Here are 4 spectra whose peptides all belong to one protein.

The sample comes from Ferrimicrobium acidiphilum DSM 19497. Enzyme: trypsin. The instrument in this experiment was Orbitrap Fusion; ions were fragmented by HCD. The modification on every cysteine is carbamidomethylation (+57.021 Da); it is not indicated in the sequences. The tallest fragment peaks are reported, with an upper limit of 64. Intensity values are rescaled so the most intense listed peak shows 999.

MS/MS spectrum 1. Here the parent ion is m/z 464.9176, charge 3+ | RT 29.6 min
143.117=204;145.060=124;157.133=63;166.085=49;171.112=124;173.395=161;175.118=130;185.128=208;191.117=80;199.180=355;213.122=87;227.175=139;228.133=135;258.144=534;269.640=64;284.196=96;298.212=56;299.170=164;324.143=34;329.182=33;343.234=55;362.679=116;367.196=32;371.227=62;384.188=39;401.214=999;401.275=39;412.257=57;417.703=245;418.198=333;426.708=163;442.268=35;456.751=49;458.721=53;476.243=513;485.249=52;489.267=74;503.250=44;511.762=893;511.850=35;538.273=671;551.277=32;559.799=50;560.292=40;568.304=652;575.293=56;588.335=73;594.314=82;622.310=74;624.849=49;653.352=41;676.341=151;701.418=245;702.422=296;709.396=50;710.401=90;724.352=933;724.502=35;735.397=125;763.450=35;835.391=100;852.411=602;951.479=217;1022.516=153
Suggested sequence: SGLLAVQWHPER
Confidence: 0.99
Alternatives: none
Peaks accounted for: 143.117 (int GL-CO), 145.060 (b2), 157.133 (int LA-CO), 171.112 (int GL), 175.118 (y1), 185.128 (int LA), 199.180 (int LL-CO), 227.175 (int LL), 228.133 (int VQ), 258.144 (b3), 269.640 (y4^2), 284.196 (int GLL), 298.212 (int LLA), 299.170 (int AVQ), 324.143 (int WH), 343.234 (a4), 362.679 (y5^2), 371.227 (b4), 384.188 (y3-NH3), 401.214 (y3), 412.257 (int LAVQ), 417.703 (y6-H2O^2), 418.198 (y6-NH3^2), 426.708 (y6^2), 442.268 (b5), 476.243 (y7^2), 485.249 (int AVQW), 503.250 (y8-NH3^2), 511.762 (y8^2), 538.273 (y4), 568.304 (y9^2), 624.849 (y10^2), 653.352 (y11^2), 724.352 (y5), 835.391 (y6-NH3), 852.411 (y6), 951.479 (y7), 1022.516 (y8)

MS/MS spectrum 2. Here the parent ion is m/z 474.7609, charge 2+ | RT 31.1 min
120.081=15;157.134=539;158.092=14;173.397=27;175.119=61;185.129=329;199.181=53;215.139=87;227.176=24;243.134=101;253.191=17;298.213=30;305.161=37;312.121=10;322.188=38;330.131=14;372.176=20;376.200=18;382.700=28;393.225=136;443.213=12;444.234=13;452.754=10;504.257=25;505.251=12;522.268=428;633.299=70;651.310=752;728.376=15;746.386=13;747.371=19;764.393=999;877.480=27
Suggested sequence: ALLEEAFR
Confidence: 0.99
Alternatives: none
Peaks accounted for: 120.081 (F immonium), 157.134 (a2), 158.092 (y1-NH3), 175.119 (y1), 185.129 (b2), 199.181 (int LL-CO), 215.139 (int LE-CO), 227.176 (int LL), 243.134 (int LE), 298.213 (b3), 305.161 (y2-NH3), 312.121 (int EEA-H2O), 322.188 (y2), 330.131 (int EEA), 372.176 (int LEE), 376.200 (y3-NH3), 382.700 (y6^2), 393.225 (y3), 443.213 (int LEEA), 504.257 (y4-H2O), 522.268 (y4), 633.299 (y5-H2O), 651.310 (y5), 746.386 (y6-H2O), 747.371 (y6-NH3), 764.393 (y6), 877.480 (y7)

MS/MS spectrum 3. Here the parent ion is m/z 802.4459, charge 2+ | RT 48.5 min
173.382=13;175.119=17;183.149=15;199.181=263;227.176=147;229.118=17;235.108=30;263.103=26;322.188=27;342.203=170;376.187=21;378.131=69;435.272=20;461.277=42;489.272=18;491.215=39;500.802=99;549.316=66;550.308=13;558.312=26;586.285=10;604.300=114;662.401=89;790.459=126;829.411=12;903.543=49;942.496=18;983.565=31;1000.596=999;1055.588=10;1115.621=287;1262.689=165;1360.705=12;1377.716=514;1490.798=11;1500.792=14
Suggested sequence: LIDFDPIQLNLFR
Confidence: 0.99
Alternatives: none
Peaks accounted for: 175.119 (y1), 199.181 (a2), 227.176 (b2), 229.118 (int ID), 235.108 (int DF-CO), 263.103 (int DF), 322.188 (y2), 342.203 (b3), 376.187 (int IDF), 378.131 (int DFD), 435.272 (y3), 461.277 (a4), 489.272 (b4), 491.215 (int IDFD), 500.802 (y8^2), 549.316 (y4), 558.312 (y9^2), 586.285 (b5-H2O), 604.300 (b5), 662.401 (y5), 790.459 (y6), 903.543 (y7), 942.496 (b8), 983.565 (y8-NH3), 1000.596 (y8), 1055.588 (b9), 1115.621 (y9), 1262.689 (y10), 1360.705 (y11-NH3), 1377.716 (y11), 1490.798 (y12)

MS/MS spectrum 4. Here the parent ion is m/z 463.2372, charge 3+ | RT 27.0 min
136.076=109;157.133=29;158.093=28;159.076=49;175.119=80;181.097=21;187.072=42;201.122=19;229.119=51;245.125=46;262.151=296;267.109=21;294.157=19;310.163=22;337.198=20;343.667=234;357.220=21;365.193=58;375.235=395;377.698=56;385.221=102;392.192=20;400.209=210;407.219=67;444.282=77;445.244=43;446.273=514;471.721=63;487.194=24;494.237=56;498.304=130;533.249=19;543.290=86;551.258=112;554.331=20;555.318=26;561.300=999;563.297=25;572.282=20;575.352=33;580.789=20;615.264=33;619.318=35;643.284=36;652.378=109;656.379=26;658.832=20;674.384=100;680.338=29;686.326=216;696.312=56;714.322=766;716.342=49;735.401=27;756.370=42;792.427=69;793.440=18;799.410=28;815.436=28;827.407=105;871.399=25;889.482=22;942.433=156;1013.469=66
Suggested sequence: AGVHEGYLDALSR
Confidence: 0.99
Alternatives: none
Peaks accounted for: 136.076 (Y immonium), 158.093 (y1-NH3), 159.076 (int EG-CO), 175.119 (y1), 187.072 (int EG), 201.122 (int LS), 229.119 (int LD), 245.125 (y2-NH3), 262.151 (y2), 267.109 (int HE), 294.157 (int GVH), 337.198 (a4), 365.193 (b4), 375.235 (y3), 446.273 (y4), 471.721 (b9^2), 487.194 (int HEGY), 494.237 (b5), 533.249 (b6-H2O), 543.290 (y5-H2O), 551.258 (b6), 561.300 (y5), 580.789 (y10^2), 656.379 (y6-H2O), 658.832 (y12^2), 674.384 (y6), 686.326 (a7), 696.312 (b7-H2O), 714.322 (b7), 799.410 (a8), 827.407 (b8), 942.433 (b9), 1013.469 (b10)
Likely co-fragmented peptide: RLDLPGYQPTVK, charge 3, m/z 462.93; its peaks: 385.221 (b3), 444.282 (y4), 498.304 (b4), 652.378 (b6), 735.401 (y6), 792.427 (y7), 889.482 (y8)

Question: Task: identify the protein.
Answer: Putative glutamine amidotransferasec (FEAC_25160, A0A0D8FS27).

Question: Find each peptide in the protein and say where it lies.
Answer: AGVHEGYLDALSR (16-28), ALLEEAFR (97-104), SGLLAVQWHPER (202-213), LIDFDPIQLNLFR (214-226).

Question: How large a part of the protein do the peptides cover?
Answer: 46 of 230 residues covered (20%).